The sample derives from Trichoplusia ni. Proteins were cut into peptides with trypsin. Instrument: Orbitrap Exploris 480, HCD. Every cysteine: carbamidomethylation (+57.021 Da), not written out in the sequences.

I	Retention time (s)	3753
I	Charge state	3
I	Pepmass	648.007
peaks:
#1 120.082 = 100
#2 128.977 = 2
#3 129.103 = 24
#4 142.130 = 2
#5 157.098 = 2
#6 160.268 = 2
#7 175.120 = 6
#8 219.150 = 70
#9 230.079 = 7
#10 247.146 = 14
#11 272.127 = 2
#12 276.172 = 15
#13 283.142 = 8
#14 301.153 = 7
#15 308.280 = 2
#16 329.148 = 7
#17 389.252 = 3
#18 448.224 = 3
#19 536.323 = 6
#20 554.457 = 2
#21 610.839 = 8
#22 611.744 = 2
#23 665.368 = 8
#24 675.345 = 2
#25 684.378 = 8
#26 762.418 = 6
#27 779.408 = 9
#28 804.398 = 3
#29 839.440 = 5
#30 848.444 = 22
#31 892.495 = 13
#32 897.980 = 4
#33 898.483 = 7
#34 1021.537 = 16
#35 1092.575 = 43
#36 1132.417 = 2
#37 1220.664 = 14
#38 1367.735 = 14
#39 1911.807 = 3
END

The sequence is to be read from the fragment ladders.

From precursor m/z 648.007 and charge 3+, the neutral mass comes to 1940.999 Da.

y ladder (C-terminus first), start = water + proton (19.018):
y1 175.120: +156.102 = R
y2 276.172: +101.052 = T
y3 389.252: +113.080 = L/I
y4 536.323: +147.071 = F
y5 665.368: +129.045 = E
y6 779.408: +114.040 = N
y7 892.495: +113.087 = L/I
y8 1021.537: +129.042 = E
y9 1092.575: +71.038 = A
y10 1220.664: +128.089 = K
y11 1367.735: +147.071 = F
What is left from the last y ion to MH+: 574.27 = residues not identified by this step

Reading, N- to C-terminus: <574.27>FKAELNEFLTR (unresolved stretches are given as masses). Any L could be I.

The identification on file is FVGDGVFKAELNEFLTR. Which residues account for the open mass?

574.27: FVGDGV, 574.275 by calculation
Calculated mass 1941.000 Da; observed 1940.999 Da.

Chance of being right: 99%
Assigned peaks:
120.082,imm F
129.103,int. VG-CO
157.098,int. VG
175.120,y1
219.150,a2
230.079,int. GDG
247.146,b2
272.127,int. VGD
276.172,y2
329.148,int. VGDG
389.252,y3
536.323,y4
610.839,y10²⁺
665.368,y5
684.378,y11²⁺
762.418,y13²⁺
779.408,y6
839.440,y15-H2O²⁺
848.444,y15²⁺
892.495,y7
897.980,y16²⁺
898.483,y16²⁺ M+1
1021.537,y8
1092.575,y9
1220.664,y10
1367.735,y11